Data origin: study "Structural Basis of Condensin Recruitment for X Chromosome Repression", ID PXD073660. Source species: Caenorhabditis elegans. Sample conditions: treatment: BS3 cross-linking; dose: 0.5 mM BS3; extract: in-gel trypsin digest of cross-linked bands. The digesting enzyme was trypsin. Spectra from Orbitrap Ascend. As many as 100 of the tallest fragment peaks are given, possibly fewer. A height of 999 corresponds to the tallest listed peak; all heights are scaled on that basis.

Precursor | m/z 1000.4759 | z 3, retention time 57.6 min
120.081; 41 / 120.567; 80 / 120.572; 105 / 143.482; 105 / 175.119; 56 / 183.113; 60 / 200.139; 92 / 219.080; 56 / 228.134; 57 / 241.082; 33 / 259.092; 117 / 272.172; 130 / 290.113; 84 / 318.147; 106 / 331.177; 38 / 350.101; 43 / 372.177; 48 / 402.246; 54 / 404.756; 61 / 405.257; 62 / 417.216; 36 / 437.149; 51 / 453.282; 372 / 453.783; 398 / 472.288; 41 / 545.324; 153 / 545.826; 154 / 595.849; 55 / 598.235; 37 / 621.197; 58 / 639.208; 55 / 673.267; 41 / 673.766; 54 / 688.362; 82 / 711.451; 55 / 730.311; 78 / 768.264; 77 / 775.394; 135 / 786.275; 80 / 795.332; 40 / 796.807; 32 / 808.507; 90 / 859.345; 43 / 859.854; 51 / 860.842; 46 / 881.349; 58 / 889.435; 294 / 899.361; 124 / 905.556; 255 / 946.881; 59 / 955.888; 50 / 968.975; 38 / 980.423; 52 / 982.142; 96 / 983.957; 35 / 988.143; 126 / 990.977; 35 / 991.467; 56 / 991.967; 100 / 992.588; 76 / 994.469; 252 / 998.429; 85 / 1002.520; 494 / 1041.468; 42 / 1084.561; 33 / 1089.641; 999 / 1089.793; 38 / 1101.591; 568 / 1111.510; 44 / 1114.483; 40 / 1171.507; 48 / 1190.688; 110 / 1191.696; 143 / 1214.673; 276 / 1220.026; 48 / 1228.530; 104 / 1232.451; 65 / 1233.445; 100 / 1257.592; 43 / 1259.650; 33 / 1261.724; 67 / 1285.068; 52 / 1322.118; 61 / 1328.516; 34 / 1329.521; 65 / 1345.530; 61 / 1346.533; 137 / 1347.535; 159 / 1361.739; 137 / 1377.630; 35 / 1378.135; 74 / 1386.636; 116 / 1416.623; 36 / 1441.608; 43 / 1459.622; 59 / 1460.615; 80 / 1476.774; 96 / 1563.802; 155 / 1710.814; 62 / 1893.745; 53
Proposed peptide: QVEEEDEEDELIEEATPSPPPIVVQR and a sodium ion in place of a proton (+21.982 Da), position not fixed by the fragments (confidence 90%)
Source protein: Chromosome condensation protein dpy-27 (dpy-27, P48996) | Protein positions: 1437-1462 | Taxon: Caenorhabditis elegans
Marked peaks:
m/z 175.119: y1+
m/z 200.139: a2+
m/z 228.134: b2+
m/z 402.246: y3+
m/z 404.756: y7++
m/z 405.257: y7++ iso1
m/z 453.282: y8++
m/z 453.783: y8++ iso1
m/z 545.324: y10++
m/z 545.826: y10++ iso1
m/z 595.849: y11++
m/z 598.235: b5-NH3+
m/z 711.451: y6+
m/z 808.507: y7+
m/z 905.556: y8+
m/z 992.588: y9+
m/z 994.469: parent-H2O+++
m/z 1089.641: y10+
m/z 1190.688: y11+
m/z 1191.696: y11+ iso1
m/z 1232.451: b10+
m/z 1257.592: y22++
m/z 1261.724: y12+
m/z 1322.118: y23++
m/z 1345.530: b11+
m/z 1377.630: y24-H2O++
m/z 1378.135: y24-NH3++
m/z 1386.636: y24++
m/z 1893.745: b16-NH3+